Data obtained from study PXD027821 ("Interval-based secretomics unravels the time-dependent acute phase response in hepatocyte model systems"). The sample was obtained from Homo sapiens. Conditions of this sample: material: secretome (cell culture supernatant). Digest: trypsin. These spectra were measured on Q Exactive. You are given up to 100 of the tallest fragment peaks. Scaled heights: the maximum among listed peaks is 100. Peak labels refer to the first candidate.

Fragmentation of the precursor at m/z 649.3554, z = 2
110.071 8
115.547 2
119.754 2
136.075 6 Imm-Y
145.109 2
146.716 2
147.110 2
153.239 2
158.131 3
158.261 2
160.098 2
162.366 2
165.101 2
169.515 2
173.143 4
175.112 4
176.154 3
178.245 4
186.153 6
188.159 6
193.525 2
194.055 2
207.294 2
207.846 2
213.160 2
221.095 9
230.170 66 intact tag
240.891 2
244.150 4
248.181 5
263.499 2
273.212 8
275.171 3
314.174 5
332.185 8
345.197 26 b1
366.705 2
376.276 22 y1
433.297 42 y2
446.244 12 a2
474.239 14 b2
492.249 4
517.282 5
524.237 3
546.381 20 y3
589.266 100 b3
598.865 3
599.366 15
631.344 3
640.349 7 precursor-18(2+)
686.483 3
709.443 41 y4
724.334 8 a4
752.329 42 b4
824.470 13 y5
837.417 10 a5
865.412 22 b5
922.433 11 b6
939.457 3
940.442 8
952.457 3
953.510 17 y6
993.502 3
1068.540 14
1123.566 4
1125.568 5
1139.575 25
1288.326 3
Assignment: (tmt)-DEDYLGK(tmt) - near certain
Monoisotopic mass: 1296.6967 Da | Precursor mass error: -0.4 ppm | Matched intensity: 68% | Bonds covered: 6 of 6 | Precursor neutral mass: 1296.696 Da | Stretches of unproven order: none